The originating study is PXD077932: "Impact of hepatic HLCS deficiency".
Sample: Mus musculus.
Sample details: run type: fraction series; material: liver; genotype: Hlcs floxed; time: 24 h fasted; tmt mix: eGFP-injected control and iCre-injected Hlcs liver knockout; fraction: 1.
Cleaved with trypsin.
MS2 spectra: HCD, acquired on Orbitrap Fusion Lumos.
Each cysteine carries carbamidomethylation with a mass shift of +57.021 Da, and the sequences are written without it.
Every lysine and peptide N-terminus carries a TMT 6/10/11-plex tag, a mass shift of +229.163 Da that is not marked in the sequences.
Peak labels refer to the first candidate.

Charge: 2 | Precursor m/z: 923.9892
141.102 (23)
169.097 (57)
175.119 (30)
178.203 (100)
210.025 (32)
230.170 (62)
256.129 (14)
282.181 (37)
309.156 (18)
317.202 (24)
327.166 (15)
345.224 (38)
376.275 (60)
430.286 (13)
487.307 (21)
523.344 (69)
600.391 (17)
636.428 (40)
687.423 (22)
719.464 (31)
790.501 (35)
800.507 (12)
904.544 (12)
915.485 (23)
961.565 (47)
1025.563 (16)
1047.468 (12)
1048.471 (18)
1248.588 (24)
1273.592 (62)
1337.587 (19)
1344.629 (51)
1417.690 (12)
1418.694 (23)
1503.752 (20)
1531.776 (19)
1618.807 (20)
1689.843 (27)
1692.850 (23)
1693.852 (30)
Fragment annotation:
175.119,y1
345.224,y3
1047.468,y10
1417.690,y14
317.202,b1
430.286,b2
487.307,b3
600.391,b4
687.423,b5
800.507,b6
230.170,tag ion
Hits:
1) SLGLSLSGGEQEDAVR (99%)
Modified residues: only the fixed ones
Cleavages seen: 8 of 15
Precursor neutral mass: 1845.964 Da
Order not fixed by the main ion series: S7-D13, A14-V15